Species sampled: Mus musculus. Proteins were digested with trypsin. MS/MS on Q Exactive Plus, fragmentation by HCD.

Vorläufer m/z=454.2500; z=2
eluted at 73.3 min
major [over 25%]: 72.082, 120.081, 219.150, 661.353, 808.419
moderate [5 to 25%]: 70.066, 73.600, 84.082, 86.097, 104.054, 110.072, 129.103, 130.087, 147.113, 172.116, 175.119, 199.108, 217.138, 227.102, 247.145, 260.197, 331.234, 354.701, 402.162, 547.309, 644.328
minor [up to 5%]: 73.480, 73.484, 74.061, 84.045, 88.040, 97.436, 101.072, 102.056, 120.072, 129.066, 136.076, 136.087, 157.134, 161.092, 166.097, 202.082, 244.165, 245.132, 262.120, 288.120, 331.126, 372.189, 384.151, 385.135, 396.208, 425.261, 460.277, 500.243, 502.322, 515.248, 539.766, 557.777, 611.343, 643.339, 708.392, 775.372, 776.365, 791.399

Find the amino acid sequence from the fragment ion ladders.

Precursor m/z 454.2500 at 2+ works out to 906.485 Da neutral mass.

Series: y; read from: C-terminus; start: water plus a proton (19.018):
y1 147.113: +128.095 = K
y2 260.197: +113.084 = L/I
y3 331.234: +71.037 = A
y4 460.277: +129.043 = E
y5 547.309: +87.032 = S
y6 661.353: +114.044 = N
y7 808.419: +147.066 = F
Going from the last y ion to the whole peptide (MH+): 99.07 = V

The peptide comes out as VFNSEALK, calculated mass 906.481 Da. The steps do not tell L from I, so the letters chosen there are not shown by the ladders.

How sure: high, 99%
Fragment annotation: {"72.08": "imm. V", "219.15": "a(2)", "120.08": "imm. F", "661.35": "y(6)", "808.42": "y(7)", "86.10": "imm. L/I", "129.10": "y(1)-H2O", "547.31": "y(5)", "402.16": "int. NSEA", "247.15": "b(2)", "147.11": "y(1)", "84.08": "imm. K-NH3", "331.23": "y(3)", "644.33": "y(6)-NH3", "260.20": "y(2)", "130.09": "y(1)-NH3", "331.13": "int. NSE", "84.05": "imm. E-H2O", "202.08": "int. NS", "791.40": "y(7)-NH3", "288.12": "int. SEA", "262.12": "int. FN", "460.28": "y(4)", "102.06": "imm. E", "643.34": "y(6)-H2O"}